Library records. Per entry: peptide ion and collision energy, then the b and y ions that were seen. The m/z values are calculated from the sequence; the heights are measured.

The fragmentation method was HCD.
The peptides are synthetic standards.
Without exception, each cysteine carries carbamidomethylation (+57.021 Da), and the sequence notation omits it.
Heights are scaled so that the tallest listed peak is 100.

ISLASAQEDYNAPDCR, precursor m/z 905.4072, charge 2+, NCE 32
175.119 18 y1
201.123 35 b2
314.207 18 b3
335.150 100 y2
385.245 12 b4
450.177 4 y3
472.277 3 b5
547.229 99 y4
618.266 41 y5
732.309 34 y6
895.373 49 y7
1010.400 48 y8
1139.442 54 y9
1267.501 51 y10
1338.538 39 y11
1425.570 68 y12
1496.607 24 y13
1609.691 4 y14

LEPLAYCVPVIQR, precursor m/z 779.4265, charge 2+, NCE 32
175.119 22 y1
243.134 29 b2
303.178 10 y2
340.187 10 b3
416.262 6 y3
453.271 3 b4
515.330 2 y4
524.308 8 b5
612.383 96 y5
658.363 49 y11++
687.371 3 b6
711.451 31 y6
847.402 3 b7
871.482 76 y7
1034.545 97 y8
1105.582 100 y9
1218.666 20 y10
1315.719 29 y11

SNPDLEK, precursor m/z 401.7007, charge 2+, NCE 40
147.113 100 y1
202.082 48 b2
276.155 58 y2
301.163 13 y5++
389.239 56 y3
504.266 52 y4
601.319 49 y5

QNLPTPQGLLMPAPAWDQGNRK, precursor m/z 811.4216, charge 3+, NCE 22
147.113 2 y1
243.109 19 b2
356.193 23 b3
536.270 7 y9++
554.293 3 b5
602.337 3 y5
620.315 12 y11++
685.835 8 y12++
742.377 5 y13++
779.405 3 b7
798.919 3 y14++
827.430 11 y15++
891.459 2 y16++
939.986 52 y17++
949.510 3 b9
990.510 6 y18++
1039.036 100 y19++
1062.594 2 b10
1071.533 6 y9
1095.578 14 y20++
1239.623 11 y11

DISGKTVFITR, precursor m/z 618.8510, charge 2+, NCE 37
175.119 26 y1
229.118 30 b2
276.167 13 y2
316.150 5 b3
373.172 1 b4
389.251 15 y3
432.769 6 y7++
461.279 7 y8++
501.267 2 b5
504.795 18 y9++
536.319 47 y4
561.338 3 y10++
602.314 5 b6
635.388 46 y5
701.383 2 b7
736.435 100 y6
864.530 13 y7
921.552 32 y8
1008.584 66 y9

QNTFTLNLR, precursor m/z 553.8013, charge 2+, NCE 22
175.119 12 y1
243.109 27 b2
288.203 16 y2
344.156 12 b3
382.227 6 y6++
402.246 45 y3
432.751 8 y7++
489.772 2 y8++
491.225 3 b4
515.330 58 y4
592.273 1 b5
616.378 100 y5
763.446 44 y6
819.400 1 b7
864.494 44 y7
932.484 1 b8
978.537 8 y8

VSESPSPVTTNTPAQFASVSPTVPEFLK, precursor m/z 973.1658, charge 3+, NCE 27
147.113 13 y1
187.108 10 b2
260.197 7 y2
403.182 15 b4
407.265 6 y3
465.768 15 y8++
509.284 6 y9++
587.267 23 b6
633.361 89 y5
684.320 7 b7
783.388 25 b8
859.462 12 y16++
884.436 16 b9
930.529 77 y8
985.484 8 b10
1017.562 100 y9
1099.527 7 b11
1116.630 24 y10
1200.574 24 b12
1203.662 39 y11
1274.699 21 y12
1368.664 10 b14
1421.767 7 y13
1496.723 11 b15

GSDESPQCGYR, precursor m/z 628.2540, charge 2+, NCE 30
145.061 4 b2
175.119 8 y1
260.088 12 b3
338.182 2 y2
389.130 7 b4
390.677 25 y6++
395.204 9 y3
434.193 10 y7++
476.162 9 b5
555.234 14 y4
556.227 4 y9++
683.293 6 y5
780.346 100 y6
867.378 45 y7
996.420 10 y8
1111.447 5 y9

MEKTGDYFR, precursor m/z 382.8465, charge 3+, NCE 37
175.119 67 y1
261.090 2 b2
322.187 58 y2
443.725 1 y7++
485.251 100 y3
490.233 1 b4
547.254 1 b5
600.278 16 y4
657.299 52 y5
662.281 1 b6
758.347 79 y6
886.442 2 y7

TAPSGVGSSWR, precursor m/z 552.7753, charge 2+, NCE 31
173.092 9 b2
175.119 5 y1
270.145 2 b3
357.177 1 b4
361.198 1 y2
448.230 2 y3
466.733 100 y9++
502.251 4 y10++
535.262 6 y4
592.284 20 y5
691.352 4 y6
748.374 19 y7
835.406 21 y8
932.458 17 y9

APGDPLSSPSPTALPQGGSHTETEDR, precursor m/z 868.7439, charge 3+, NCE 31
169.097 4 b2
175.119 11 y1
226.119 10 b3
290.146 9 y2
341.146 28 b4
419.188 1 y3
438.198 1 b5
444.196 3 y7++
487.712 1 y8++
516.223 3 y9++
520.236 7 y4
544.734 7 y10++
551.282 10 b6
608.763 4 y11++
638.314 6 b7
649.279 5 y5
657.289 85 y12++
713.831 8 y13++
725.346 11 b8
749.350 5 y14++
750.326 9 y6
822.399 1 b9
848.400 14 y16++
887.385 6 y7
891.916 1 y17++
909.431 21 b10
940.443 20 y18++
974.417 4 y8
983.959 7 y19++
1027.475 6 y20++
1031.439 7 y9
1084.017 1 y21++
1088.460 23 y10
1107.532 4 b12
1132.543 12 y22++
1178.569 16 b13
1216.519 9 y11
1218.567 2 y24++
1291.653 11 b14
1313.572 100 y12
1426.656 7 y13
1497.693 3 y14
1598.740 1 y15
1695.793 2 y16
1782.825 1 y17

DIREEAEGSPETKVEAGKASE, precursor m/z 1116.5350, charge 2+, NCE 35
148.060 13 y1
229.118 45 b2
235.092 18 y2
306.130 12 y3
385.219 41 b3
434.225 56 y4
491.246 57 y5
514.262 15 b4
562.283 38 y6
643.305 52 b5
691.326 21 y7
714.342 38 b6
771.376 20 b14++
790.394 10 y8
835.897 9 b15++
843.384 69 b7
900.406 30 b8
918.489 9 y9
987.438 100 b9
1019.537 8 y10

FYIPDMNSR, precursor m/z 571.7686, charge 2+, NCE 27
175.119 1 y1
262.151 1 y2
311.139 56 b2
360.161 15 y6++
416.703 8 y7++
424.223 3 b3
507.234 7 y4
622.261 2 y5
719.314 100 y6
832.398 15 y7
995.461 2 y8

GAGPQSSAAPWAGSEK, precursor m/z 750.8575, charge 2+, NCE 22
147.113 7 y1
186.087 5 b3
283.140 11 b4
411.199 15 b5
420.209 17 y4
491.246 11 y5
498.231 14 b6
585.263 10 b7
656.300 12 b8
658.318 86 y13++
677.325 7 y6
686.828 93 y14++
722.347 6 y15++
727.337 43 b9
774.378 100 y7
845.415 53 y8
916.452 43 y9
1003.484 49 y10
1010.469 7 b11
1081.506 9 b12
1090.516 49 y11